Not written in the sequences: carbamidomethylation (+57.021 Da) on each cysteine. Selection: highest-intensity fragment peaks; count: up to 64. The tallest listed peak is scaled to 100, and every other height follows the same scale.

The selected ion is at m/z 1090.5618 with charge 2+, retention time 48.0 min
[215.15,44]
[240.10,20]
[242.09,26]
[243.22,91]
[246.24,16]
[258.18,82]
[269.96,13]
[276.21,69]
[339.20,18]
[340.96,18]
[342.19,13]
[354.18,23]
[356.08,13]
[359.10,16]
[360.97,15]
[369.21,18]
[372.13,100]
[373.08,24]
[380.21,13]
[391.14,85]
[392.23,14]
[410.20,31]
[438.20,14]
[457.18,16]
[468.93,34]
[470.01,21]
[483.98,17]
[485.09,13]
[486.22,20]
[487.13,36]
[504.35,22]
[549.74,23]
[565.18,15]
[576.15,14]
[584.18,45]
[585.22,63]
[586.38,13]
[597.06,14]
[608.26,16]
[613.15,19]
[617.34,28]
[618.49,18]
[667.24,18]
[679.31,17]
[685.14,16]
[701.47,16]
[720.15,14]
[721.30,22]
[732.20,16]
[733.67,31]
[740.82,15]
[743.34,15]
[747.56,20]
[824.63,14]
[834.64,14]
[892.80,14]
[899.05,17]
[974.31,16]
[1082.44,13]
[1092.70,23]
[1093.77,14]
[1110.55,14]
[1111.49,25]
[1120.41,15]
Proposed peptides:
* LEEIQETLNHQLDLIDEK (confidence 99%)
PTMs: none | Elemental formula: C94H154N24O35 | Mass error: +3.8 ppm | Share of listed intensity explained: 36% | Bonds covered: 9 of 17 | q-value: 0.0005 | Order not fixed by the main ion series: L1-E2, I4-E6, T7-N9, H10-L12, E17-K18
Peaks accounted for: b3 372.13; b2 243.22; y3 391.14; y2 276.21; a2 215.15; y5 617.34; b3 13C 373.08; b3-H2O 354.18; y4 504.35; y4-H2O 486.22; b5 or y10++ 613.15; y6 732.20; y12++ 720.15; y3 13C 392.23; y9 1110.55

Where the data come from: The material is from Bacillus subtilis subsp. subtilis NCIB 3610 = ATCC 6051 = DSM 10. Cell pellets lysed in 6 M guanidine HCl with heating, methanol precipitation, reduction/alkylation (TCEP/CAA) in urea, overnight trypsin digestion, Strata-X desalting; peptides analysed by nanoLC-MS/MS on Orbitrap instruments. Conditions of this sample: strain: NCIB 3610; material: pellicle biofilm cells; time: 32 h. Peptides were generated by digestion with trypsin. Fragmentation was done with HCD. Fragment m/z values are accurate only to about 0.5.